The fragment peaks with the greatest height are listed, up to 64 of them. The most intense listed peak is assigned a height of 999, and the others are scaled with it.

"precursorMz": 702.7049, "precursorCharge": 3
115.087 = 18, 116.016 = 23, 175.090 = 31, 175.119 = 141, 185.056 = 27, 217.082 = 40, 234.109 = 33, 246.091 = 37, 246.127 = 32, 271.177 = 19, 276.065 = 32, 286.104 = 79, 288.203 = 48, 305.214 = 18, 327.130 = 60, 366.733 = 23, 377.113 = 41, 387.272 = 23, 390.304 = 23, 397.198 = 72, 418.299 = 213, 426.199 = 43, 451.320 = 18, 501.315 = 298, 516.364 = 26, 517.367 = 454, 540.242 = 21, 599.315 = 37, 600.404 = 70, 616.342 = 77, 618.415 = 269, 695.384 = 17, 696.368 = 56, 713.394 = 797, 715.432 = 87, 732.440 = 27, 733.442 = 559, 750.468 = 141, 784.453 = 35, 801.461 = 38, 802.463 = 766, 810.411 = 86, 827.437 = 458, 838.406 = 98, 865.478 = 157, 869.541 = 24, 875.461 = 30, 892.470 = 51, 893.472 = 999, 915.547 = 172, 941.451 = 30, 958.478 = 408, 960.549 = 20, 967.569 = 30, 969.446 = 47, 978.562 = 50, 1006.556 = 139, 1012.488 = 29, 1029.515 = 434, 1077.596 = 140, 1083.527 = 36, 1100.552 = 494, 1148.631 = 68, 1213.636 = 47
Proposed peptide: (tmtpro)-LVTDC(cam)IAAMNPDNVLR
Confidence: 0.99
Could also be: none
Modifications: a TMTpro tag on the N-terminus and carbamidomethylation on C5
Molecular formula: C83[13C]7H153N23[15N]2O28S2
Calculated monoisotopic mass: 2105.0934 Da
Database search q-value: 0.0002
From protein: 3'(2'),5'-bisphosphate nucleotidase 1 (Bpnt1, Q9Z1N4)
Species: Rattus norvegicus
Observed mass: 2105.093 Da
Interpreted peaks: 175.119 (y(1)); 288.203 (y(2)); 387.272 (y(3)); 501.315 (y(4)); 616.342 (y(5)); 713.394 (y(6)); 827.437 (y(7)); 958.478 (y(8)); 1029.515 (y(9)); 1100.552 (y(10)); 1213.636 (y(11)); 418.299 (b(1)); 517.367 (b(2)); 618.415 (b(3)); 733.442 (b(4)); 893.472 (b(5)); 1006.556 (b(6)); 1077.596 (b(7)); 1148.631 (b(8)); 271.177 (y(2)-NH3); 599.315 (y(5)-NH3); 695.384 (y(6)-H2O); 696.368 (y(6)-NH3); 810.411 (y(7)-NH3); 941.451 (y(8)-NH3); 1012.488 (y(9)-NH3); 1083.527 (y(10)-NH3); 600.404 (b(3)-H2O); 715.432 (b(4)-H2O); 875.461 (b(5)-H2O); 390.304 (a(1)); 865.478 (a(5)); 978.562 (a(6)); 217.082 (int(TD)); 246.091 (int(MN)); 276.065 (int(DC(cam))); 327.130 (int(NPD)); 377.113 (int(TDC(cam))); 426.199 (int(PDNV)); 305.214 (cleaved tag)

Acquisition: This sample is of Rattus norvegicus origin. The sample: material: hippocampus; time: young adult (8 weeks old at start); tmt mix: ethanol gavage and water gavage rats; fraction: 5. Enzyme used for proteolysis: trypsin. These spectra were measured on Q Exactive HF.